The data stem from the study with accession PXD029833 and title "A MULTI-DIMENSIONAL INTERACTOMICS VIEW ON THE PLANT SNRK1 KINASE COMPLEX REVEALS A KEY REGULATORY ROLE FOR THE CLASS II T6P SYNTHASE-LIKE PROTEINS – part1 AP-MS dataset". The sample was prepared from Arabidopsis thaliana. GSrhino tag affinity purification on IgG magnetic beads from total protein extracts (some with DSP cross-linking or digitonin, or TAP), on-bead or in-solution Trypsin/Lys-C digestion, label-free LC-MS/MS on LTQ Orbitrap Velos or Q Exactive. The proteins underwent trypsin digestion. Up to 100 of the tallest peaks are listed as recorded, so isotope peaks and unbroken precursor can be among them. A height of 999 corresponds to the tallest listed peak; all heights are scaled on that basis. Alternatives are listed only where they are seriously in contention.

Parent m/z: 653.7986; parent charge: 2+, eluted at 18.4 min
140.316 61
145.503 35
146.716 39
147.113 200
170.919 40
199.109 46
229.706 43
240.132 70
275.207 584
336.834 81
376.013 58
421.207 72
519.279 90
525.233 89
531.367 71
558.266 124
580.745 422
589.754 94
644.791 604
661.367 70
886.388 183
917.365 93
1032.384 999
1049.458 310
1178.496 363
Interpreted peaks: 1032.384: b8 | 644.791: precursor-H2O++ | 275.207: y2 | 580.745: b9++ | 1178.496: y9 | 1049.458: y8 | 147.113: y1 | 886.388: y7 | 558.266: b4 | 589.754: y9++ | 917.365: b7 | 519.279: y4 | 525.233: y8++ | 421.207: b3 | 240.132: b2-H2O
Match: KEYHDDEDKK
Match confidence: 99%
Other possibilities: nothing close
Mods: none; Chemical formula: C55H83N15O22; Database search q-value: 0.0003